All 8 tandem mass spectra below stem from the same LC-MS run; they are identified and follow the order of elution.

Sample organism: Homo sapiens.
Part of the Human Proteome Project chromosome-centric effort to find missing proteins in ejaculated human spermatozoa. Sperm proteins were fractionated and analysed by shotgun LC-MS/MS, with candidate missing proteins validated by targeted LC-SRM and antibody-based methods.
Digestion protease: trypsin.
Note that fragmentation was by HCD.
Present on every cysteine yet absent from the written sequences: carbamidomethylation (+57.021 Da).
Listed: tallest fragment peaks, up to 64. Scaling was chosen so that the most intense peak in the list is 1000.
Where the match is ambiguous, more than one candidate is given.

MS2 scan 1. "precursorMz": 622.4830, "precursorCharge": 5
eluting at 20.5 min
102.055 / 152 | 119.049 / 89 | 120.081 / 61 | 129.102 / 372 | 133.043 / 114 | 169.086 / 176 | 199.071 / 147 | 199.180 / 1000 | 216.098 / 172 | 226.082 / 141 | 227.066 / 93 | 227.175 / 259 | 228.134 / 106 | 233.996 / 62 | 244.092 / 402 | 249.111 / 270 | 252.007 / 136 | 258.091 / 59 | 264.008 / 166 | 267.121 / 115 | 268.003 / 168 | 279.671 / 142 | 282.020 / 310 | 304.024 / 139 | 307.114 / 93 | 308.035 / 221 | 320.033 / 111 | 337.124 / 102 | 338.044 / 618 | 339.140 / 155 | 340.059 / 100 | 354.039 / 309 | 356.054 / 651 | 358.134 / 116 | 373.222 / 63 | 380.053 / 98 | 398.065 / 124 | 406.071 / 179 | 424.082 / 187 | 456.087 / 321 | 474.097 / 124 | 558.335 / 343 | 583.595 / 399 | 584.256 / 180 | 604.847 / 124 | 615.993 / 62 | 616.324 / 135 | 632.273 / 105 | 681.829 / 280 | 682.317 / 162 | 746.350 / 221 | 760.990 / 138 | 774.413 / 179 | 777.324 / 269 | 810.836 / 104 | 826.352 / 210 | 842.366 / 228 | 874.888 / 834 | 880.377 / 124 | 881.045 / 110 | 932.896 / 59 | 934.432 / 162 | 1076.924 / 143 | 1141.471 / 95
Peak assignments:
102.055	imm(E)
120.081	imm(F)
129.102	y1-H2O
133.043	imm(C(cam))
199.180	a2
227.175	b2
279.671	y5^2+
358.134	NEN internal
373.222	PFK internal
558.335	y5
583.595	y15^3+
681.829	y12^2+
746.350	y13^2+
760.990	y19^3+
774.413	y7
777.324	PFKCED internal
826.352	y14^2+
842.366	y21^3+
874.888	y15^2+
880.377	y22^3+
934.432	y8
1076.924	y18^2+
Matches: {"LLNENPFKCEDPCEGENKCSEPRASK": "probable"}

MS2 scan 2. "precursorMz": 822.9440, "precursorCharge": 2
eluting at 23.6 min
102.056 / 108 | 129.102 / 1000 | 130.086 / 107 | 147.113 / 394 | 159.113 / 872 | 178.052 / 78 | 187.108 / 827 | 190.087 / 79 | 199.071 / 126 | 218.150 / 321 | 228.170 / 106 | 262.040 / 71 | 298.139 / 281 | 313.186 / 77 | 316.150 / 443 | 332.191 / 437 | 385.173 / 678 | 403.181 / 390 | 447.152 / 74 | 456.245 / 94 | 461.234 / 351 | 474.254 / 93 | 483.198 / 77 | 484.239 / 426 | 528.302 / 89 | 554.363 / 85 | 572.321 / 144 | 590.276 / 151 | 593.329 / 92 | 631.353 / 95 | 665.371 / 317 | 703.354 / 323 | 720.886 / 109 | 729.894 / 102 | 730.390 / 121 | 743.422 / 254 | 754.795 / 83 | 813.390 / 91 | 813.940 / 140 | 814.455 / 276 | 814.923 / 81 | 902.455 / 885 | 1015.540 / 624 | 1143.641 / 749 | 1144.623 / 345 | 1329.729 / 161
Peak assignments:
102.056	imm(E)
129.102	y1-H2O
130.086	y1-NH3
147.113	y1
159.113	a2
187.108	b2
218.150	y2
228.170	VK internal
298.139	b3-H2O
313.186	LAQ internal
316.150	b3
332.191	y3
385.173	b4-H2O
403.181	b4
461.234	y4
484.239	b5-H2O
528.302	b10^2+
572.321	y10^2+
590.276	y5
665.371	y12^2+
703.354	y6
720.886	y13-H2O^2+
729.894	y13^2+
730.390	y13^2+ 13C
743.422	b7
813.940	p-H2O^2+
902.455	y8
1015.540	y9
1143.641	y10
1329.729	y12
Matches: {"SVESVKLAQLEENAK": "confident"}

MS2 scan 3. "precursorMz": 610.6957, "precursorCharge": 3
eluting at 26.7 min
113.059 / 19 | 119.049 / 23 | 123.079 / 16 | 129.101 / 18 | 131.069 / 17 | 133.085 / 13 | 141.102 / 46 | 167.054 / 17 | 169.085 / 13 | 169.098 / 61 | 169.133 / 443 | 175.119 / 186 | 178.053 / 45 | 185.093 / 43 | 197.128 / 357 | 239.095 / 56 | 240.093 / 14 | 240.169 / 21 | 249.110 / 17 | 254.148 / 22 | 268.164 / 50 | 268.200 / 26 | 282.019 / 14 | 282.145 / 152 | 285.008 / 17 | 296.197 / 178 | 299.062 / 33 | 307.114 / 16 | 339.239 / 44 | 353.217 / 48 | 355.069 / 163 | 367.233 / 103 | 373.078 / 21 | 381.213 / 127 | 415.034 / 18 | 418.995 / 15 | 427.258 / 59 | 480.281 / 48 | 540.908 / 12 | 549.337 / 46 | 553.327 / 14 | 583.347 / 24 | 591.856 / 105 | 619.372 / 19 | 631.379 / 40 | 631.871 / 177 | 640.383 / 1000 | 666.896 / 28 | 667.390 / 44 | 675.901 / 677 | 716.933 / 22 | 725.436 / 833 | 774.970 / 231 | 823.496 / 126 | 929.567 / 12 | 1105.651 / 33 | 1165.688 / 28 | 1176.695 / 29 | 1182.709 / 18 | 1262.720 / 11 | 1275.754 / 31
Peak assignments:
141.102	AP-CO internal
169.098	AP internal
169.133	PV-CO internal
175.119	y1
185.093	b2
197.128	PV internal
254.148	a3
268.164	APV internal
282.145	b3
296.197	PVV internal
353.217	a4
367.233	APVV internal
381.213	b4
480.281	b5
549.337	y16^3+
583.347	y11-NH3^2+
591.856	y11^2+
631.379	y12-H2O^2+
631.871	y12-NH3^2+
640.383	y12^2+
666.896	y13-H2O^2+
667.390	y13-NH3^2+
675.901	y13^2+
725.436	y14^2+
774.970	y15^2+
823.496	y16^2+
929.567	y8
1165.688	y11-NH3
1182.709	y11
1262.720	y12-NH3
Matches: {"[+42.0106]-AAPVVAPPGVVVSRANKR": "probable"}

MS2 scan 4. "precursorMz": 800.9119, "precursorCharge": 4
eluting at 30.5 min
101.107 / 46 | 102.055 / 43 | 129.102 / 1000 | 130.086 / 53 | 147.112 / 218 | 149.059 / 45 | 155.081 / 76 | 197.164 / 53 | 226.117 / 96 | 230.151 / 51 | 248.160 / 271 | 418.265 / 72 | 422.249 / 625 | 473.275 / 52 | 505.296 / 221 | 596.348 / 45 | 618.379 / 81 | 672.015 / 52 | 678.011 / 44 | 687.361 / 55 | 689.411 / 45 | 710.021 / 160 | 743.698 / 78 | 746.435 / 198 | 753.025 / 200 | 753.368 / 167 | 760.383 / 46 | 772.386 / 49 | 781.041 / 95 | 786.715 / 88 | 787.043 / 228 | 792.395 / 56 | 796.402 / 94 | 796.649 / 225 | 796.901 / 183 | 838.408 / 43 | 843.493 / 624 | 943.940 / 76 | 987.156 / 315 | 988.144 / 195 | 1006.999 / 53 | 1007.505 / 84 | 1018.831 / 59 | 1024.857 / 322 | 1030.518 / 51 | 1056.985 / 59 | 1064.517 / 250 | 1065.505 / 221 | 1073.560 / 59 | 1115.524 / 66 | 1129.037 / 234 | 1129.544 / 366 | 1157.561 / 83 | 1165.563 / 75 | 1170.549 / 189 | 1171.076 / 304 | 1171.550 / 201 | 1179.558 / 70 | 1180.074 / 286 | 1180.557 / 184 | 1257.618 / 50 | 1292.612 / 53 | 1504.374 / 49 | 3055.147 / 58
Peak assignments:
101.107	a1
102.055	imm(E)
129.102	y1-H2O
130.086	y1-NH3
147.112	y1
155.081	PG internal
226.117	PGA internal
230.151	y2-H2O
248.160	y2
418.265	y4
422.249	y9^2+
505.296	y5
618.379	y6
687.361	b5
689.411	y7
710.021	b18^3+
746.435	y8
753.025	b19^3+
786.715	b20^3+
787.043	b20^3+ 13C
796.402	p-H2O^4+
796.649	p-NH3^4+
796.901	p-NH3^4+ 13C
843.493	y9
987.156	y27^3+
1006.999	b17^2+
1007.505	b17^2+ 13C
1018.831	b28^3+
1024.857	y28^3+
1064.517	b18^2+
1129.037	b19^2+
1129.544	b19^2+ 13C
1170.549	b20-H2O^2+
1171.076	b20-NH3^2+
1179.558	b20^2+
1257.618	y24^2+
Matches: {"KLCERPLASSPPRLYEDDETPGALSGLTK": "confident"}

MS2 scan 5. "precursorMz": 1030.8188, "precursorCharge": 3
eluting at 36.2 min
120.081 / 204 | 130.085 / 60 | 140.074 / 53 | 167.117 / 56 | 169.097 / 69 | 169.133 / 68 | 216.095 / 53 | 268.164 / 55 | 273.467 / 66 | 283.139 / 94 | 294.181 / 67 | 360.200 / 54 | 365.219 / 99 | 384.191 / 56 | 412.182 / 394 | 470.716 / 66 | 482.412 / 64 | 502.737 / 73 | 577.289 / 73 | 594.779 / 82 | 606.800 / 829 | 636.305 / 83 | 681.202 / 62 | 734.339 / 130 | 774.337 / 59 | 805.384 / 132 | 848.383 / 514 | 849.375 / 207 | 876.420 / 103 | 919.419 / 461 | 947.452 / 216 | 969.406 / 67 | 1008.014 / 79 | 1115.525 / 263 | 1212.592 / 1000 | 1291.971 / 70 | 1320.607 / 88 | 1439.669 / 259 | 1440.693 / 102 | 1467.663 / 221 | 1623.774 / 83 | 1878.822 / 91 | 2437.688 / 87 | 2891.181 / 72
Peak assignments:
120.081	imm(F)
130.085	y1-NH3
169.097	PA internal
268.164	PVA internal
283.139	PAN internal
294.181	PPV internal
365.219	PPVA internal
412.182	PANE internal
502.737	b10^2+
594.779	b12-H2O^2+
606.800	y11^2+
636.305	y5
734.339	b14^2+
805.384	b7
848.383	y7
876.420	b8
919.419	y8
947.452	b9
1115.525	y10
1212.592	y11
1320.607	b13
1467.663	b14
1623.774	y15
Matches: {"DARSFVEAAGTTNFPANEPPVAPDESCLK": "probable"}

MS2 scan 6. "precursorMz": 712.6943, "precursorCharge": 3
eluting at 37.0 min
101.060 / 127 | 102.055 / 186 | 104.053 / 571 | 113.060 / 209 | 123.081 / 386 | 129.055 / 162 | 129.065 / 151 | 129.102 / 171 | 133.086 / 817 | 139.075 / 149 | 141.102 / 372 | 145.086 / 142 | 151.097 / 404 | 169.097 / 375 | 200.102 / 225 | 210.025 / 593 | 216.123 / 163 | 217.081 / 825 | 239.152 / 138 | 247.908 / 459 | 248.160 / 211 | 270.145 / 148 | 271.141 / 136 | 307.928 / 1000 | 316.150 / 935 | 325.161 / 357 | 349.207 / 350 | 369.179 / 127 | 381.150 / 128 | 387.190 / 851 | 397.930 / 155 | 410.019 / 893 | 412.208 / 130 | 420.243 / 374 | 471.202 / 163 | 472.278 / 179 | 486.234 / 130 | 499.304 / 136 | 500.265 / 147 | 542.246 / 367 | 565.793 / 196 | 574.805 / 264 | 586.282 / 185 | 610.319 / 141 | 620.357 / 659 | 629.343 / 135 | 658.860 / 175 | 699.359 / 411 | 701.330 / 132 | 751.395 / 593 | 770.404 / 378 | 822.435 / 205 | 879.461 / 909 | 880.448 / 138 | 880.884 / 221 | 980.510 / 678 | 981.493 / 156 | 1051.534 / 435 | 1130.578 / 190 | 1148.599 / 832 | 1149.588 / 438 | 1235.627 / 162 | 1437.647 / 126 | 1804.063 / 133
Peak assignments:
104.053	imm(M)
129.065	AG internal
129.102	y1-H2O
141.102	PA-CO internal
169.097	PA internal
200.102	AGA internal
217.081	b2
248.160	y2
270.145	PAT internal
271.141	AGAA internal
316.150	b3
349.207	y3
369.179	b4-H2O
387.190	b4
420.243	y4
472.278	a5
500.265	b5
565.793	y12-H2O^2+
574.805	y12^2+
610.319	b7-H2O
620.357	y6
699.359	b8
751.395	y7
770.404	b9
822.435	y8
879.461	y9
980.510	y10
1051.534	y11
1130.578	y12-H2O
1148.599	y12
1235.627	y13
Matches: {"TDVAIAGAAMSPATGAMSIATTK": "confident"}

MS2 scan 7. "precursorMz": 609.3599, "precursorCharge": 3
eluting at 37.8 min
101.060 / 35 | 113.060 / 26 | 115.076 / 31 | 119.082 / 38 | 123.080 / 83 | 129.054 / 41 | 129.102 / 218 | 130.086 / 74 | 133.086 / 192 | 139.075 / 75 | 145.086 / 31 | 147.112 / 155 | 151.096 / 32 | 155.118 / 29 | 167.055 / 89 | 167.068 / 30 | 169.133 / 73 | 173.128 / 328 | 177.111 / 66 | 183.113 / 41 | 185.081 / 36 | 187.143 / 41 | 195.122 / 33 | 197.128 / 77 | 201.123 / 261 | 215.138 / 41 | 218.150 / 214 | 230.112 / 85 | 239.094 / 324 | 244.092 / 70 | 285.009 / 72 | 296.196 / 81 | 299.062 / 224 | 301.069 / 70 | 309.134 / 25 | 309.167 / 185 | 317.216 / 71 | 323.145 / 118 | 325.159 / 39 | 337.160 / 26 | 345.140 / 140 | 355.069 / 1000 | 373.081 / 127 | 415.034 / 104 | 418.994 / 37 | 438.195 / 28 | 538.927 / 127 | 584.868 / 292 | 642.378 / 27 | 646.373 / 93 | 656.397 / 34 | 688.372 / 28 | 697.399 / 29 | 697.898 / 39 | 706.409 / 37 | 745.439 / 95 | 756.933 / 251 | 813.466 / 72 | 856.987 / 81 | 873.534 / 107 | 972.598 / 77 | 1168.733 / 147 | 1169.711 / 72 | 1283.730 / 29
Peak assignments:
129.102	y1-H2O
130.086	y1-NH3
147.112	y1
173.128	a2
183.113	b2-H2O
201.123	b2
218.150	y2
296.196	b3-H2O
317.216	y3
345.140	TQD internal
584.868	y11^2+
642.378	y12^2+
646.373	y6
697.399	y13-H2O^2+
697.898	y13-NH3^2+
706.409	y13^2+
745.439	y7
756.933	y14^2+
813.466	y15^2+
856.987	y16^2+
873.534	y8
972.598	y9
1168.733	y11
1283.730	y12
Matches: {"LSLTQDPVVKVSEIVAK": "confident"}

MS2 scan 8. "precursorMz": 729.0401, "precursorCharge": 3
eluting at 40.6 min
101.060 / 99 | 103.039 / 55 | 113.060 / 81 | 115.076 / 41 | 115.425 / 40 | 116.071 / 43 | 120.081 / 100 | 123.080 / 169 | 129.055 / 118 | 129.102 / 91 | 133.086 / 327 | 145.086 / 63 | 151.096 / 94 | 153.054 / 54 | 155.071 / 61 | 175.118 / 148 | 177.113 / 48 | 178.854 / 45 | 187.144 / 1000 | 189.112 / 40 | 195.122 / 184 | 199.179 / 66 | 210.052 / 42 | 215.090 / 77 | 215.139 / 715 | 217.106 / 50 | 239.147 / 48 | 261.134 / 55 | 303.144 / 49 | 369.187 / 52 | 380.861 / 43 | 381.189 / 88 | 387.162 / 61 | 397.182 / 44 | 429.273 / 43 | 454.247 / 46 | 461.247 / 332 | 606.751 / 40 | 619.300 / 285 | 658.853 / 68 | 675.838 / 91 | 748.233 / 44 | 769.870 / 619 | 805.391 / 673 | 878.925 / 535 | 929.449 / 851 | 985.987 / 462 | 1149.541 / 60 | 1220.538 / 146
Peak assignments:
120.081	imm(F)
175.118	y1
187.144	a2
215.139	b2
429.273	b4
461.247	y4
619.300	y11^2+
675.838	y12^2+
769.870	y14^2+
805.391	y15^2+
878.925	y16^2+
929.449	y17^2+
985.987	y18^2+
Matches: {"TLITFAGMIPYRTSGDTNAR": "probable"}